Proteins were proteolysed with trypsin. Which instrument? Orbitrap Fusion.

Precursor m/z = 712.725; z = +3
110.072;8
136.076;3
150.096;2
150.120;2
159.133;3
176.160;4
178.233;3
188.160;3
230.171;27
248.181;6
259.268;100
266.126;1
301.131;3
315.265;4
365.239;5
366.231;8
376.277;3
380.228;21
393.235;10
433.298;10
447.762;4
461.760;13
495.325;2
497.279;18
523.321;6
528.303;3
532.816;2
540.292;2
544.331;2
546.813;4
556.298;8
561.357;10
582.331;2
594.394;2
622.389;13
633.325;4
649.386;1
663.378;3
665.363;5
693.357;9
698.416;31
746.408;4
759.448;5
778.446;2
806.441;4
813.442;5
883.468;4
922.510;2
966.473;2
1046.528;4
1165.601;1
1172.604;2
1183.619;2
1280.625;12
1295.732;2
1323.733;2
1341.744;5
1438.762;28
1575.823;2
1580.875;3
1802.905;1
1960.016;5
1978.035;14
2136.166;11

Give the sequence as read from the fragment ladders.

For the precursor at m/z 712.725 in charge state 3+, the neutral mass is 2135.153 Da.

y series, read from the C-terminus, starting from water plus a proton (19.018):
y1 376.277: +357.259 = K(+229.16)
y2 433.298: +57.021 = G
y3 561.357: +128.059 = Q
y4 698.416: +137.059 = H
y5 813.442: +115.026 = tentatively D
y ion 1580.875: +767.433 = an open gap
What remains between the final y ion and the whole peptide (MH+)? 555.29 = tentatively Y + Y, after taking off the terminal +229.16

b series, read from the N-terminus, starting from a proton (1.007):
b1 393.235: +392.228 = Y with the terminal +229.16
b2 556.298: +163.063 = Y
b3 693.357: +137.059 = H
b4 806.441: +113.084 = L/I
b5 966.473: +160.032 = C(+57.02)
b6 1323.733: +357.260 = K(+229.16)
b7 1438.762: +115.029 = tentatively D
b8 1575.823: +137.061 = H
Between the last b ion and the whole peptide (MH+ - H2O): 542.33 = an open gap

These steps get as far as (tmt)-YYHLC(cam)K(tmt)(115.029 Da)HQGK(tmt), leaving the gaps open. Any L could be I.

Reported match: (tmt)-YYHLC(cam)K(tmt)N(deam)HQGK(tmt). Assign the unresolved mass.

Gap 115.029 -> N(deam) (115.027)
Total: 2135.155 Da calculated, 2135.153 Da from the precursor.

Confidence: 0.99
Fragment annotation:
110.072  imm H
136.076  imm Y
230.171  whole tag
365.239  a1
376.277  y1
393.235  b1
433.298  y2
528.303  a2
544.331  y3-NH3
556.298  b2
561.357  y3
633.325  int C(cam)K(tmt)N(deam)
665.363  a3
693.357  b3
698.416  y4
746.408  int LC(cam)K(tmt)N(deam)
778.446  a4
806.441  b4
813.442  y5
966.473  b5
1295.732  a6
1323.733  b6
1438.762  b7
1575.823  b8
1580.875  y9
2136.166  parent